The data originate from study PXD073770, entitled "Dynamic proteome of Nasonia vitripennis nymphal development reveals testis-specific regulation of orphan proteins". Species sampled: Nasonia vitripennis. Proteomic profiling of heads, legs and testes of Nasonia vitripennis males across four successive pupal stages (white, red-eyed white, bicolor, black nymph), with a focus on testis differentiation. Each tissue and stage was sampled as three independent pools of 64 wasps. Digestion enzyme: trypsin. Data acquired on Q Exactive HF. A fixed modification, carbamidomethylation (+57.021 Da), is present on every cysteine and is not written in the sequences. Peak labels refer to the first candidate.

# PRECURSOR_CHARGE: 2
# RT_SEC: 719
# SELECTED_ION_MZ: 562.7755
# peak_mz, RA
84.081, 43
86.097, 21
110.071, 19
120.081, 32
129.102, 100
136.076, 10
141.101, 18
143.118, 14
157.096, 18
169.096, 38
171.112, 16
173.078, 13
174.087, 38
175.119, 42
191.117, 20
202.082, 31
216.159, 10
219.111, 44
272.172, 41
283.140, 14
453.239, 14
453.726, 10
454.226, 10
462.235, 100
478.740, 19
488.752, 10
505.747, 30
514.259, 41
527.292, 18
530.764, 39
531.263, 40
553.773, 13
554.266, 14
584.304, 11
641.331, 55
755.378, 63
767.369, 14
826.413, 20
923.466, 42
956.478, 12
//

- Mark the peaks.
  141.101 -> int(PA-CO), 169.096 -> int(PA), 174.087 -> a2, 175.119 -> y1, 202.082 -> b2, 272.172 -> y2, 283.140 -> int(PAN), 453.239 -> y10-H2O(2+), 453.726 -> y10-NH3(2+), 454.226 -> y10-NH3(2+) isotope, 462.235 -> y10(2+), 505.747 -> y11(2+), 527.292 -> y5, 553.773 -> p-H2O(2+), 554.266 -> p-NH3(2+), 584.304 -> y6, 641.331 -> y7, 755.378 -> y8, 826.413 -> y9, 923.466 -> y10

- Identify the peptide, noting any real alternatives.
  {"NSPANGGPGTPR": "secure"}

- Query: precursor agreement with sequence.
  The mass error is -0.5 ppm, as the calculated m/z is 562.7758.